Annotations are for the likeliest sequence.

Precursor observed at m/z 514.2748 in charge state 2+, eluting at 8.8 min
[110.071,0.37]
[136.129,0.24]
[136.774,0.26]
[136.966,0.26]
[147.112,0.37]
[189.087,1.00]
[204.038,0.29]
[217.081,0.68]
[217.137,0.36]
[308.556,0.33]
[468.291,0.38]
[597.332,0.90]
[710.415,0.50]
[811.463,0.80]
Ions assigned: a2+ at 189.087, y5+ at 597.332, y7+ at 811.463, b2+ at 217.081, y6+ at 710.415, y4+ at 468.291, imm H at 110.071, y1+ at 147.112
Top candidate: SETLEAIHK (near certain)
PTMs: none
Chemical formula: C44H74N12O16
Theoretical neutral mass: 1026.5346 Da
Intensity explained: 74%
Protein match: Phosphoenolpyruvate carboxykinase (CPZ25_016515, A0A4V1GMD0)
Protein positions: 382-390
Organism: Eubacterium maltosivorans
Precursor neutral mass: 1026.535 Da

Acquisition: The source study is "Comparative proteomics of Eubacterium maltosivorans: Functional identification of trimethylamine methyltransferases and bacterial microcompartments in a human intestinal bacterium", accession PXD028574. Source species: Eubacterium maltosivorans. Eubacterium maltosivorans, a human gut bacterium, was grown on different quaternary amines (carnitine, choline, betaine) and a further condition to identify proteins such as trimethylamine methyltransferases and bacterial microcompartment proteins involved in their degradation. Each condition was done in two biological replicates and analysed by shotgun proteomics. Conditions of this sample: material: cells; medium: basal medium with 2.5 g/L peptone and 2.5 g/L yeast extract; time: late exponential phase. Proteolysis was carried out with trypsin. These are HCD spectra acquired on Orbitrap Exploris 480.